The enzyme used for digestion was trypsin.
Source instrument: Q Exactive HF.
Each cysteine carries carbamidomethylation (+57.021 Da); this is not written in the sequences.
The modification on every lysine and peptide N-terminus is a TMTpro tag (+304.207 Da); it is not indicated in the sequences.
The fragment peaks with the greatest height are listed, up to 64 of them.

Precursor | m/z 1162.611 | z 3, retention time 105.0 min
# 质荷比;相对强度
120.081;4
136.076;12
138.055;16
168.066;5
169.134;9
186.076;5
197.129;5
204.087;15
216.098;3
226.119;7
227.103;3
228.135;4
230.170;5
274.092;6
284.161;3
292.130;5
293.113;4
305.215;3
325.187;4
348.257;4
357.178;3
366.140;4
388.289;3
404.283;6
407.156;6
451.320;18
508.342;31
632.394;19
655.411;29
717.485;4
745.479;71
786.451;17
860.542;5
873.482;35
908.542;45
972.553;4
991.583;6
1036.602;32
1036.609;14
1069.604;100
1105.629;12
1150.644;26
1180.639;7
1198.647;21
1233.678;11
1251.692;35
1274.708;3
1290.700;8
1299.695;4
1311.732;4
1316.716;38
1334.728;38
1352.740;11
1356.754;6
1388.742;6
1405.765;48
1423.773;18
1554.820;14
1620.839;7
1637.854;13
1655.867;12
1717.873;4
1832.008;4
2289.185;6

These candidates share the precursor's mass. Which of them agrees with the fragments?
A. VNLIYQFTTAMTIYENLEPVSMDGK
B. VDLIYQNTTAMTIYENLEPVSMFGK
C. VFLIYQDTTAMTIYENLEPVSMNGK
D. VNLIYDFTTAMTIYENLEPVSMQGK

Select B (VDLIYQNTTAMTIYENLEPVSMFGK). Looking at matched b and y ions, we get 3 for A, 21 for B, 3 for C and 3 for D.

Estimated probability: 0.99
Fragment annotation:
- 451.320: y1
- 508.342: y2
- 655.411: y3
- 786.451: y4
- 873.482: y5
- 972.553: y6
- 1069.604: y7
- 1198.647: y8
- 1311.732: y9
- 1717.873: y12
- 404.283: b1
- 632.394: b3
- 745.479: b4
- 908.542: b5
- 1036.602: b6
- 1150.644: b7
- 1251.692: b8
- 1352.740: b9
- 1423.773: b10
- 1554.820: b11
- 1655.867: b12
- 1180.639: y8-18
- 1233.678: b8-18
- 1334.728: b9-18
- 1405.765: b10-18
- 1637.854: b12-18
- 717.485: a4
- 169.134: int. PV-28
- 197.129: int. PV
- 216.098: int. NT
- 227.103: int. EP
- 228.135: int. NL
- 284.161: int. PVS
- 292.130: int. YQ
- 293.113: int. YE
- 357.178: int. ENL
- 407.156: int. YEN
- 120.081: imm(F)
- 136.076: imm(Y)
- 305.215: intact tag